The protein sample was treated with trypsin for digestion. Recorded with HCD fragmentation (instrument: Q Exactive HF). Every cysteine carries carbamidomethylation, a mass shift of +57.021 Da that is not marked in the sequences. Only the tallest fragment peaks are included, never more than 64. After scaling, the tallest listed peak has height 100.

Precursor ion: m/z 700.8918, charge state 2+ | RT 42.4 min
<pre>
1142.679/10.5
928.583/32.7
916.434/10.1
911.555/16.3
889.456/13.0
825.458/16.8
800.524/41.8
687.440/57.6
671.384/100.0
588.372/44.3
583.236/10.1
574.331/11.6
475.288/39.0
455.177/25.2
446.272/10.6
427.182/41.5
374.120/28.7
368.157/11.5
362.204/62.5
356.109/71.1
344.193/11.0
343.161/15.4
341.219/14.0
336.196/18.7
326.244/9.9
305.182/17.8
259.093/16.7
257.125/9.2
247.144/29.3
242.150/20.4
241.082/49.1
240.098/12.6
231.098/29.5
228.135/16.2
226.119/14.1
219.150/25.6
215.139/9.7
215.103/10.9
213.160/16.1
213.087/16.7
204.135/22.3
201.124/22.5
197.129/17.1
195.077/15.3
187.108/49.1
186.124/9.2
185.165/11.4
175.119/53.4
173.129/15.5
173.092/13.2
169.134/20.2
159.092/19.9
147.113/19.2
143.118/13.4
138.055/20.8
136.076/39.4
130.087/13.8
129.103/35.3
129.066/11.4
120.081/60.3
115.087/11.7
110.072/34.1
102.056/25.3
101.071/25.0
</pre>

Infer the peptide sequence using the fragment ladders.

The 2+ precursor at m/z 700.8918 corresponds to a neutral mass of 1399.769 Da.

Stepping through the y ions from the C-terminus, beginning from water plus a proton (19.018):
y1 147.113: +128.095 = K
y2 204.135: +57.022 = G
y3 305.182: +101.047 = T
y4 362.204: +57.022 = G
y5 475.288: +113.084 = L/I
y6 588.372: +113.084 = L/I
y7 687.440: +99.068 = V
y8 800.524: +113.084 = L/I
y9 928.583: +128.059 = Q
y11 1142.679: +214.096 = perhaps D + V (order unknown)
Spacing between the final y ion and MH+: 258.10 = a mass that would fit E + E

b ions, from the N-terminus, starting at a proton (1.007):
b2 259.093: +258.086 = a mass that would fit E + E
b3 374.120: +115.027 = D

Across the two ladders, b 374.120 to the complement of y 928.583: 99.08 = V

The steps fix <gap 258.086>DVQLVLLGTGK, where a mass stands for residues that they leave open. L is written for L/I.

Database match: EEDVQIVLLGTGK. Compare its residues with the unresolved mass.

258.086 Da is EE, whose residues add up to 258.085.
Total: 1399.756 Da calculated, 1399.769 Da from the precursor.

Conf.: secure, 99%
Peak identities: y1 +K = 147.113, y2 +G = 204.135, y3 +T = 305.182, y4 +G = 362.204, y5 +L = 475.288, y6 +L = 588.372, y7 +V = 687.440, y8 +I = 800.524, y9 +Q = 928.583, y11 +DV = 1142.679, b2 +EE = 259.093, b3 +D = 374.120, y1-H2O = 129.103, y1-NH3 = 130.087, y2-H2O = 186.124, y2-NH3 = 187.108, y4-H2O = 344.193, y9-NH3 = 911.555, b2-H2O = 241.082, b3-H2O = 356.109, b4-H2O = 455.177, b5-H2O = 583.236, a1 = 102.056, a2 = 231.098, IV-CO internal = 185.165, IV internal = 213.160, DV internal = 215.103, VQ internal = 228.135, QI internal = 242.150, IVL internal = 326.244, VQI internal = 341.219, DVQ internal = 343.161, immonium Q = 101.071